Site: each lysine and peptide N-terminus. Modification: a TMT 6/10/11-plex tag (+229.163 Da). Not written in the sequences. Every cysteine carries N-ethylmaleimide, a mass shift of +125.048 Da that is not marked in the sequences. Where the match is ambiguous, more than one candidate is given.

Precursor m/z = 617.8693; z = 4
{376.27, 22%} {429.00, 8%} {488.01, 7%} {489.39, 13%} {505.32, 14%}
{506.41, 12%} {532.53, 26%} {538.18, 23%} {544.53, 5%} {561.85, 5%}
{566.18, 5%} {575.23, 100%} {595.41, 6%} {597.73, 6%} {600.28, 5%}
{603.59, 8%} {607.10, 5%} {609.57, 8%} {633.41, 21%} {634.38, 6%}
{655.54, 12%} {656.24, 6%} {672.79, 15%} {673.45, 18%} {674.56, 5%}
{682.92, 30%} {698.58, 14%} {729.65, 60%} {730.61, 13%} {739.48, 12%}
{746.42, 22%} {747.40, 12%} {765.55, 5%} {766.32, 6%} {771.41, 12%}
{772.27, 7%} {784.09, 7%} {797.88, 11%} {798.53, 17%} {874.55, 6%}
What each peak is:
y(1) 376.27
y(2) 505.32
y(3) 633.41
y(4) 746.42
y(5) 874.55
b(6) 2+ 544.53
b(9) 2+ 672.79
b(10) 2+ 729.65
b(11) 2+ 797.88
b(11) 3+ 532.53
b(12) 3+ 575.23
b(14) 3+ 655.54
b(15) 3+ 698.58
b(3)-NH3 771.41
y(3) 13C 634.38
y(4) 13C 747.40
b(3)-NH3 13C 772.27
Peptide candidates: {"SNKGELSGLLHQLQEK": "very high"}
Formula: C100[13C]12H189N26[15N]3O32
Calculated mass: 2467.4367 Da
Share of listed intensity explained: 61%
Cleavages seen: 8 of 15
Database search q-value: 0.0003
Protein's organism: Mus musculus
Neutral mass: 2467.448 Da

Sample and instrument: The origin of the sample is Mus musculus. Proteolytic enzyme: trypsin. Tandem mass spectra were obtained on LTQ Orbitrap Velos by means of CID fragmentation. MS2 resolution: low (0.5 m/z tolerance).